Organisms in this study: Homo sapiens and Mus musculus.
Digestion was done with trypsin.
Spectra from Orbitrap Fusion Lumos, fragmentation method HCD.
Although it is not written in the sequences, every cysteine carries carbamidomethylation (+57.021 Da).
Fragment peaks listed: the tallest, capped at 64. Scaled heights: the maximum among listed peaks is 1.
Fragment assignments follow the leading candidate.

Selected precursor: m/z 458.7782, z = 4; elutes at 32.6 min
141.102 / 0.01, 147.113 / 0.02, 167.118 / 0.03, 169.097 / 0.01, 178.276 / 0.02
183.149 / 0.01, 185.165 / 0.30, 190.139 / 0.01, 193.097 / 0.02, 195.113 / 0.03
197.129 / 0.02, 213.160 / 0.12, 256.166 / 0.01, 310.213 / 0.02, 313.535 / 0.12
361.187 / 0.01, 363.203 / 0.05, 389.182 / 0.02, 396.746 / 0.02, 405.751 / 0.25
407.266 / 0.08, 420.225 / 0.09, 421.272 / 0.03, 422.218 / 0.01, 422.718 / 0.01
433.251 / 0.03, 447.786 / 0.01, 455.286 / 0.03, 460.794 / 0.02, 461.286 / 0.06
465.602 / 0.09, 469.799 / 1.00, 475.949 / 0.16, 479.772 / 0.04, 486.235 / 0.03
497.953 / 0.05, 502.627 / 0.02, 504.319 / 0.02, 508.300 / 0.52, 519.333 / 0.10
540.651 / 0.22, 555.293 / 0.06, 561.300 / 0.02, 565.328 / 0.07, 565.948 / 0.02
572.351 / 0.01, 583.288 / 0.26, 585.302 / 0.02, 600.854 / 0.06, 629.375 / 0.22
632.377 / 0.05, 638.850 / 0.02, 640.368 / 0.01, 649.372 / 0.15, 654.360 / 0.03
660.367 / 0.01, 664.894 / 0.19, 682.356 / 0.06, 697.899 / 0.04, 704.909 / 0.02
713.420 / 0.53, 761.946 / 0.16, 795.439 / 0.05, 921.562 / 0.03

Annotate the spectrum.
  147.11 y1 +K
  572.35 y5
  421.27 y7^2 +IR
  469.80 y8^2 +P
  313.54 y8^3
  519.33 y9^2 +V
  629.38 y11^2 +GY
  664.89 y12^2 +A
  713.42 y13^2 +P
  475.95 y13^3
  761.95 y14^2 +P
  508.30 y14^3
  540.65 y15^3 +P
  213.16 b2 +VL
  310.21 b3 +P
  407.27 b4 +P
  504.32 b5 +P
  632.38 b7 +AG
  795.44 b8 +Y
  921.56 y8-17
  460.79 y8-18^2
  461.29 y8-17^2
  704.91 y13-17^2
  185.17 a2
  141.10 int PA-28
  167.12 int PP-28
  169.10 int PA
  195.11 int PP
  197.13 int VP
  363.20 int PPPA
  389.18 int PAGY
  420.23 int PPPAG
  486.24 int PPAGY
  583.29 int PPPAGY
  585.30 int PPAGYV

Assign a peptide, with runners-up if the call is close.
VLPPPAGYVPIRTPARK (prob. 0.99)

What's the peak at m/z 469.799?
m/z 469.799: y8^2, the last 8 residues (PIRTPARK), charge 2+.